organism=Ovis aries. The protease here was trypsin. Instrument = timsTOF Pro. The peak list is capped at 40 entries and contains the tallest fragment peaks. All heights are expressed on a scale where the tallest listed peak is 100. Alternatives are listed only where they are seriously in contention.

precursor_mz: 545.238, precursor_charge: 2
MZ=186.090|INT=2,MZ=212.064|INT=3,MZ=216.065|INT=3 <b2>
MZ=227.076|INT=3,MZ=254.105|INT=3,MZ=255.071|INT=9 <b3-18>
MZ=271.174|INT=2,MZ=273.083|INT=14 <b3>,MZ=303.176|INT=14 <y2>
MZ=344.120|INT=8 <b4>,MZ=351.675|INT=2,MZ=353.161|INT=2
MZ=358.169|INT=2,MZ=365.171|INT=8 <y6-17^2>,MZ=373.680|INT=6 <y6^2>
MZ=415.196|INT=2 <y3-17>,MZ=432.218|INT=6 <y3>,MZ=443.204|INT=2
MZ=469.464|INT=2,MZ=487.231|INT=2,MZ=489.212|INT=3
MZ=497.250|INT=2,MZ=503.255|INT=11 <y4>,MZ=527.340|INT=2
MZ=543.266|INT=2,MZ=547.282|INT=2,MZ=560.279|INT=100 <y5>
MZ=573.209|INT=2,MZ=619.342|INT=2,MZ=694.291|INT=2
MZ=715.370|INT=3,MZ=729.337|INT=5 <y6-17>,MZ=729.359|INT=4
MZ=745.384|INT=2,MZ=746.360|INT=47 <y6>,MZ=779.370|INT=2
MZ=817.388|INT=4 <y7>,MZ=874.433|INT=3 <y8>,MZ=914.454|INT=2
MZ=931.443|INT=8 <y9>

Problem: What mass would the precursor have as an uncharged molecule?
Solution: 1088.461 Da [(m/z − 1.00728) × 2].

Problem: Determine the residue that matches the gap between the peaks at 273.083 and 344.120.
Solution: Here the gap is 71.037, a match for alanine (A) with its residue mass of 71.037.

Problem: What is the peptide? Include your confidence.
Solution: [Carbamyl]-DGGAWGAEQR
Confidence: fairly high

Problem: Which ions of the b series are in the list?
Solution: b2, b3 and b4.